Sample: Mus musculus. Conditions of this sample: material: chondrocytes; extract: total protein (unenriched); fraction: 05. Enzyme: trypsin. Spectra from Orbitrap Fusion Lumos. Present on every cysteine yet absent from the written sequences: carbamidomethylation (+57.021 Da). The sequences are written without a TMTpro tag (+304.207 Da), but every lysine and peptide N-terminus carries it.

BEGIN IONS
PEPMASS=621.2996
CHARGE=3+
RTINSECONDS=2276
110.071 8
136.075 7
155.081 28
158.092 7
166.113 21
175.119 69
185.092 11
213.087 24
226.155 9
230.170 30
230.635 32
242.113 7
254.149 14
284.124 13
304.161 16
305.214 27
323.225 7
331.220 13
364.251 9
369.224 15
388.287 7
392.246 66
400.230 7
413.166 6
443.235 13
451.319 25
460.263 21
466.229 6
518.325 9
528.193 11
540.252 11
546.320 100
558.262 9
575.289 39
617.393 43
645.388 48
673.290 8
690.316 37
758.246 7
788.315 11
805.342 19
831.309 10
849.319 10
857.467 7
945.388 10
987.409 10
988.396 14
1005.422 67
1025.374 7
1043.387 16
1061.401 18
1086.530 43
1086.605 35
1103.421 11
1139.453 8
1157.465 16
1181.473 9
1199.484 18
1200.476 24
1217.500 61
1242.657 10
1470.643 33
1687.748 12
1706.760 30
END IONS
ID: SPGVPDAEDDDERR (99%)
Formula: C69[13C]7H121N21[15N]2O31 | Matched intensity: 71% | Bond coverage: 10 of 13 | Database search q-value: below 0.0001 | Organism: Mus musculus | Neutral mass: 1860.877 Da | Order not fixed by the main ion series: P2-G3, P5-D6, A7-E8
Fragment assignments:
m/z 155.08: int PG
m/z 158.09: y1-NH3
m/z 166.11: y2++
m/z 175.12: y1
m/z 185.09: int PD-CO
m/z 213.09: int PD
m/z 230.64: y3++
m/z 254.15: int PGV
m/z 284.12: int PDA
m/z 305.21: cleaved tag
m/z 331.22: y2
m/z 364.25: a1
m/z 392.25: b1
m/z 413.17: int PDAE
m/z 443.24: y3-NH3
m/z 460.26: y3
m/z 466.23: int PGVPD
m/z 518.33: a3
m/z 528.19: int PDAED
m/z 546.32: b3
m/z 558.26: y4-NH3
m/z 575.29: y4
m/z 617.39: a4
m/z 645.39: b4
m/z 673.29: y5-NH3
m/z 690.32: y5
m/z 788.32: y6-NH3
m/z 805.34: y6
m/z 857.47: b6
m/z 987.41: y8-H2O
m/z 988.40: y8-NH3
m/z 1005.42: y8
m/z 1103.42: y9-NH3
m/z 1199.48: y10-H2O
m/z 1200.48: y10-NH3
m/z 1217.50: y10
m/z 1470.64: y13